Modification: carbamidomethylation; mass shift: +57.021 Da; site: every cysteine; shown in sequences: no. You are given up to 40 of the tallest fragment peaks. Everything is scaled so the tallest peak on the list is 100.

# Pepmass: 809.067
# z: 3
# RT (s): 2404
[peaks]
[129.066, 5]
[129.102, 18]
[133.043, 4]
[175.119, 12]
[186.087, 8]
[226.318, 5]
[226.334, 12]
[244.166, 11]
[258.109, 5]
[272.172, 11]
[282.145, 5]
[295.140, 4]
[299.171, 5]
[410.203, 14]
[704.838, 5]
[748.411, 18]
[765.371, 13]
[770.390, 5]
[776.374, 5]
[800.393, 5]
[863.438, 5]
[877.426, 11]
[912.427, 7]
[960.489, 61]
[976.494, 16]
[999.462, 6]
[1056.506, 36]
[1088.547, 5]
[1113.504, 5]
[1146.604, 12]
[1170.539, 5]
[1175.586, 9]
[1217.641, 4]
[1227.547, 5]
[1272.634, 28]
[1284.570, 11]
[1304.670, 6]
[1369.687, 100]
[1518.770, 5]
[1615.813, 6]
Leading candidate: KQQQQEQSAPPSQPDGQLQFR, probability 0.90
Elemental formula: C102H161N33O36
Matched intensity: 61%
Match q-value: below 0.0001
From protein: Nucleobindin-1 (Nucb1, Q63083)
Organism: Rattus norvegicus
Measured neutral mass: 2424.179 Da
Residues whose order the peaks leave open: K1-A9, G16-F20
Fragment annotation: y1 at 175.119, GQ internal at 186.087, QE internal at 258.109, PPS internal at 282.145, GQL internal at 299.171, PPSQ internal at 410.203, y6 at 748.411, y7 at 863.438, y8 at 960.489, b9 at 1056.506, y9 at 1088.547, y10 at 1175.586, y11 at 1272.634, y12 at 1369.687

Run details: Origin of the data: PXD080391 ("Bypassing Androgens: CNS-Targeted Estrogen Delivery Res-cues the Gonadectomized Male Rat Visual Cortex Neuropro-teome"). Organism: Rattus norvegicus. Sample details: strain: Brown Norway; material: visual cortex. The sample was digested using trypsin. Analysis was carried out on Orbitrap Exploris 480.